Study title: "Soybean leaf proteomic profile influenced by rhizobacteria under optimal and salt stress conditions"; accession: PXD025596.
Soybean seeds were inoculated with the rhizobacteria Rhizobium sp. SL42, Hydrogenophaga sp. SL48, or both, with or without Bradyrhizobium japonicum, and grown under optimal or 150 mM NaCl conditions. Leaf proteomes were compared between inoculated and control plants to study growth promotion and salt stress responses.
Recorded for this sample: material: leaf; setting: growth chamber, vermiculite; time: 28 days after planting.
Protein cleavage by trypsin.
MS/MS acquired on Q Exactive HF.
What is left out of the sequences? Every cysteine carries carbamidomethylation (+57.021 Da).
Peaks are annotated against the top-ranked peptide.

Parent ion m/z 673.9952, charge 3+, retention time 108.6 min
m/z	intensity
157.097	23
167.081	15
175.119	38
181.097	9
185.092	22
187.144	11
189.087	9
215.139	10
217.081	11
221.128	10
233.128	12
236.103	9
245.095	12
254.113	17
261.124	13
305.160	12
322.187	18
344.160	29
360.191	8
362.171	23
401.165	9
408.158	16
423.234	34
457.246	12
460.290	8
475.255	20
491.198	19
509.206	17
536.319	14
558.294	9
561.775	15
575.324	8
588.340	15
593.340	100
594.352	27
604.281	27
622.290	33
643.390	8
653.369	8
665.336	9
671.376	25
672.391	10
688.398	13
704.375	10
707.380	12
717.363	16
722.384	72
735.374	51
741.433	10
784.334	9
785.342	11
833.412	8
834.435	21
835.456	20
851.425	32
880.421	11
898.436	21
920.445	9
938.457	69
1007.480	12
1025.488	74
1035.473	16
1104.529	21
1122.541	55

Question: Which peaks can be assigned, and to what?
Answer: {"175.119": "y1 +R", "322.187": "y2 +F", "423.234": "y3 +T", "536.319": "y4 +L", "593.340": "y5 +G", "722.384": "y6 +E", "851.425": "y7 +E", "938.457": "y8 +S", "1025.488": "y9 +S", "1122.541": "y10 +P", "561.775": "y10 2+", "245.095": "b2 +M(+15.99)P", "408.158": "b3 +Y", "509.206": "b4 +T", "622.290": "b5 +L", "735.374": "b6 +L", "898.436": "b7 +Y", "305.160": "y2-NH3", "575.324": "y5-H2O", "704.375": "y6-H2O", "833.412": "y7-H2O", "920.445": "y8-H2O", "1007.480": "y9-H2O", "1104.529": "y10-H2O", "181.097": "b2-CH4SO", "344.160": "b3-CH4SO", "491.198": "b4-H2O", "558.294": "b5-CH4SO", "604.281": "b5-H2O", "671.376": "b6-CH4SO", "717.363": "b6-H2O", "834.435": "b7-CH4SO", "880.421": "b7-H2O", "707.380": "a6", "157.097": "internal-PS-CO", "167.081": "internal-PS-H2O", "185.092": "internal-PS", "187.144": "internal-TL-CO", "189.087": "internal-SE-CO", "215.139": "internal-TL", "217.081": "internal-SE", "233.128": "internal-PY-CO", "261.124": "internal-PY", "362.171": "internal-PYT", "401.165": "internal-PSSE", "475.255": "internal-PYTL", "588.340": "internal-PYTLL"}

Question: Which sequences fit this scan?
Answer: M(+15.99)PYTLLYPSSEEGLTFR (almost certain, 99%)

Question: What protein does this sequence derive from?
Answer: Linoleate 9S-lipoxygenase-4 (LOX1.5, P38417), residues 829 to 845; the same sequence is also encoded elsewhere (other genes: 11).

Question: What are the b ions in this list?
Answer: b2, b3, b4, b5, b6 and b7.

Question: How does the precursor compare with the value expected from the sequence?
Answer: The error is -1.1 ppm, given a calculated m/z of 673.9959.